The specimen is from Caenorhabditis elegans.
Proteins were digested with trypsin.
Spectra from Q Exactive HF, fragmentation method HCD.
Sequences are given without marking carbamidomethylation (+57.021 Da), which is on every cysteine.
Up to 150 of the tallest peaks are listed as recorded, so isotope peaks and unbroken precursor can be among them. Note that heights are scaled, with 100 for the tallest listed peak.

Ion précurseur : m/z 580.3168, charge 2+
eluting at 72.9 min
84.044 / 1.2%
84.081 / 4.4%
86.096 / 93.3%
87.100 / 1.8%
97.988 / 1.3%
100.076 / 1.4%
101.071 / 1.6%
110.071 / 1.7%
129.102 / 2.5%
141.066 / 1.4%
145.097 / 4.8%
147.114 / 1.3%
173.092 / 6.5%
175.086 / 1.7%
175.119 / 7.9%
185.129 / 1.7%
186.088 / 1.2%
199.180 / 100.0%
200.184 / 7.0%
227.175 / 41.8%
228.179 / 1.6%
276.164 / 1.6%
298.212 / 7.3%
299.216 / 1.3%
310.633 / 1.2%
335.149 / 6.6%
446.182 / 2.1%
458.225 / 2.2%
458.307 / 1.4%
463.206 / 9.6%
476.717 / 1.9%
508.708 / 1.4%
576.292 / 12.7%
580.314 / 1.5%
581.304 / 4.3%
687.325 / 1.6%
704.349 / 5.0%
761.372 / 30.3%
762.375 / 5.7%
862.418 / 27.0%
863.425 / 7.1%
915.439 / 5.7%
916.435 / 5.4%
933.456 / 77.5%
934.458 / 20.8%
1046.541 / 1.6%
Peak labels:
  175.119 y1 +R
  335.149 y2 +C
  463.206 y3 +Q
  576.292 y4 +L
  704.349 y5 +Q
  761.372 y6 +G
  862.418 y7 +T
  933.456 y8 +A
  1046.541 y9 +I
  227.175 b2 +LI
  298.212 b3 +A
  446.182 y3-NH3
  687.325 y5-NH3
  915.439 y8-H2O
  458.225 y8-H2O^2
  199.180 a2
  580.314 precursor^2
  145.097 internal-AT-CO
  173.092 internal-AT
  185.129 internal-IA
  186.088 internal-GQ
  84.044 immonium Q-NH3
  86.096 immonium L/I
  101.071 immonium Q
  87.100 immonium L/I iso1
  200.184 a2 iso1
  228.179 b2 iso1
  299.216 b3 iso1
  762.375 y6 iso1
  863.425 y7 iso1
  916.435 y8-H2O iso1
  934.458 y8 iso1
Match: LIATGQLQCR
P(correct): 99%
Modifications: only the fixed ones
Calculated monoisotopic mass: 1158.6179 Da
Error: +1.0 ppm
Bonds covered: 9 of 9
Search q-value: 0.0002
Precursor neutral mass: 1158.619 Da
Order not shown by the fragments: none